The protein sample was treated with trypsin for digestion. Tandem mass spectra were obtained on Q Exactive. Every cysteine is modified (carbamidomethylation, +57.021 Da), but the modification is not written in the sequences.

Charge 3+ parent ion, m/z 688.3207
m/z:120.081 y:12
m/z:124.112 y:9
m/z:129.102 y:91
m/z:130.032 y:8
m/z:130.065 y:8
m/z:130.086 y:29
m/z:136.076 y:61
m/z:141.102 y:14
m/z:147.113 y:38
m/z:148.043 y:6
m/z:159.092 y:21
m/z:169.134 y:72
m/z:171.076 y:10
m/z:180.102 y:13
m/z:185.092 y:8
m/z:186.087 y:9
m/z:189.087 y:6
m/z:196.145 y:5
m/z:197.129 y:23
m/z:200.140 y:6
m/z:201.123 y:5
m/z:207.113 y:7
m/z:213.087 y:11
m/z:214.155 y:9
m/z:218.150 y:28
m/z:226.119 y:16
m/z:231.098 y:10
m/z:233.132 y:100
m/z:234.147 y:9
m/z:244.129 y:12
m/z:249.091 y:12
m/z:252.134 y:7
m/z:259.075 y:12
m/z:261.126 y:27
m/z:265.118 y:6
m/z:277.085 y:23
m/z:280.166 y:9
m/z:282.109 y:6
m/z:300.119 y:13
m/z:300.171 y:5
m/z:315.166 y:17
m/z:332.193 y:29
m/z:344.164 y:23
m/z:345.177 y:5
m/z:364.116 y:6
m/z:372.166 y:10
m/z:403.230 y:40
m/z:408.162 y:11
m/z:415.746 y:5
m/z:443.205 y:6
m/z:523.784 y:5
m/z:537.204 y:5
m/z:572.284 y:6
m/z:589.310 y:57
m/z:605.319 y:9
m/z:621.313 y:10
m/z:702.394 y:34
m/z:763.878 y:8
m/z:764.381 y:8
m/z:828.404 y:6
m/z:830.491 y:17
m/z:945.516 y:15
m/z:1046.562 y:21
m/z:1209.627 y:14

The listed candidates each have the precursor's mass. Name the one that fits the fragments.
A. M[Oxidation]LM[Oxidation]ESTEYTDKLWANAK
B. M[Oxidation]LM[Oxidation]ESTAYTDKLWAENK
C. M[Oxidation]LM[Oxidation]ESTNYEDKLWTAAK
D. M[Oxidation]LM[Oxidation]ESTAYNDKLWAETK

A: M[Oxidation]LM[Oxidation]ESTEYTDKLWANAK.

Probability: 99%
Peak assignments:
a2: 233.132
y1-H2O: 129.102
Imm-Y: 136.076
y5: 589.310
y4: 403.230
y1: 147.113
y6: 702.394
y3: 332.193
y1-NH3: 130.086
y2: 218.150
b2: 261.126
internal M[Oxidation]E: 277.085
b2-CH4SO: 197.129
b3-CH4SO: 344.164
y9: 1046.562
Imm-W: 159.092
y3-NH3: 315.166
y7: 830.491
y8: 945.516
y10: 1209.627
internal M[Oxidation]E-CO: 249.091
internal M[Oxidation]E-H2O: 259.075
internal DK: 244.129
internal TE-H2O: 213.087
b3: 408.162
internal TE: 231.098
internal ST-H2O: 171.076
internal WAN: 372.166
internal AN: 186.087
y10^2+: 605.319
y13^2+ isotope: 764.381
y13^2+: 763.878
internal ST: 189.087
y14^2+: 828.404
internal YT: 265.118
y5-NH3: 572.284
internal M[Oxidation]ES: 364.116
y2-H2O: 200.140
internal WANA: 443.205
internal TDK: 345.177
y7^2+: 415.746
y9^2+: 523.784
internal LW: 300.171
b4: 537.204
y2-NH3: 201.123